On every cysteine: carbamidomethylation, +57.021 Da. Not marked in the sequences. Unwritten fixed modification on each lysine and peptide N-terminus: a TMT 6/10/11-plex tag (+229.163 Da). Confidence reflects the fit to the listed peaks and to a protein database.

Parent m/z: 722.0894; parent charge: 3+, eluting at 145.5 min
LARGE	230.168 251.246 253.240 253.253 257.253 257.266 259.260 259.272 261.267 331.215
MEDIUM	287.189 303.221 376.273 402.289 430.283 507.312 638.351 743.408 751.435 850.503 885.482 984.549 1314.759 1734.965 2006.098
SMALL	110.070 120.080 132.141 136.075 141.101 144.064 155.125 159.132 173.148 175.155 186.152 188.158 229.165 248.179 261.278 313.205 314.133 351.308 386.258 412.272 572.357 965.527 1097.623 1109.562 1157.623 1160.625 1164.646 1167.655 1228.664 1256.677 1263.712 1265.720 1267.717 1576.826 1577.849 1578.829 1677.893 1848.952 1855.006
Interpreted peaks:
376.27: y(1) +K
507.31: y(2) +M
638.35: y(3) +M
751.44: y(4) +L
850.50: y(5) +V
965.53: y(6) +D
1734.97: y(11)
331.22: b(1) +T
430.28: b(2) +V
743.41: b(5) +PTD
1314.76: b(8) +VKD
412.27: b(2)-H2O
303.22: a(1)
402.29: a(2)
314.13: internal PTD
572.36: internal DVK
885.48: internal PTDVKD
230.17: tag ion
Hits:
- TVPTDVKDVLMMK [confident, 99%]
Calculated monoisotopic mass: 2163.2616 Da
Precursor error: -7.0 ppm
Share of listed intensity explained: 31%
Bonds covered: 9 of 12
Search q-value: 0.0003
From protein: Metabotropic glutamate receptor 2/3 (MGAL_10B023815, A0A8B6FUF6)
Position in protein: 182-194
Species: Mytilus galloprovincialis
Precursor neutral mass: 2163.246 Da
Residues whose order the peaks leave open: P3-D5, V6-K7

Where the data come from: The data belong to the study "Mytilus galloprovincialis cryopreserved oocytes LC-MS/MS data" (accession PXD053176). Sample source (organism): Mytilus galloprovincialis. The sample: material: oocytes; multiplexed conditions: seawater control, DMSO 1.5 M, ethylene glycol 1.5 M, each cryoprotectant with flash freezing or monitored slow freezing; fraction: 7. The enzyme used for digestion was trypsin. The measurements were made on LTQ Orbitrap Elite.